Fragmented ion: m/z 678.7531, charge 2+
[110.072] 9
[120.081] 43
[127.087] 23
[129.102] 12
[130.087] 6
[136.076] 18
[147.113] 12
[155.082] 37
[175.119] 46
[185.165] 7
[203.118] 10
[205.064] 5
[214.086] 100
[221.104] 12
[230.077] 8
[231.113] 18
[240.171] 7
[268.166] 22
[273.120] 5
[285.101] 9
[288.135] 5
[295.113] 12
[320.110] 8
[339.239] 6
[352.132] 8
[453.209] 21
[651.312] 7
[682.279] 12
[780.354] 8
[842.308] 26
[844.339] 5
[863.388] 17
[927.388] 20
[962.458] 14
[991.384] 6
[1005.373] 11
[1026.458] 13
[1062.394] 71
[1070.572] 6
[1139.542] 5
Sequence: FM[+15.9949]GYC[+57.0215]NDYDR
ID confidence: confident, 99%
Chemical formula: C57H77N15O20S2 | Share of listed intensity explained: 43% | Backbone bonds with an ion: 6 of 9 | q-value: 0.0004 | Order taken from the database: F1-M2, N6-D7, Y8-D9
Peaks accounted for: 120.081 (imm. F); 136.076 (imm. Y); 175.119 (y1); 231.113 (b2-CH4SO); 273.120 (y2-NH3); 288.135 (b3-CH4SO); 295.113 (b2); 352.132 (b3); 453.209 (y3); 682.279 (y5); 842.308 (y6); 1005.373 (y7); 1062.394 (y8)

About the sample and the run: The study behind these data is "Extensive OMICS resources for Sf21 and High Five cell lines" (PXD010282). Species in the dataset: Spodoptera frugiperda and Trichoplusia ni. Recorded for this sample: strain: Sf21; material: cells; extract: tryptic peptides, high pH reversed-phase prefractionated; method: MaxQuant Andromeda peak list, HCD FTMS. The peptides result from digestion with trypsin. Where isotope peaks gave a fragment's charge, it was converted to its singly charged m/z.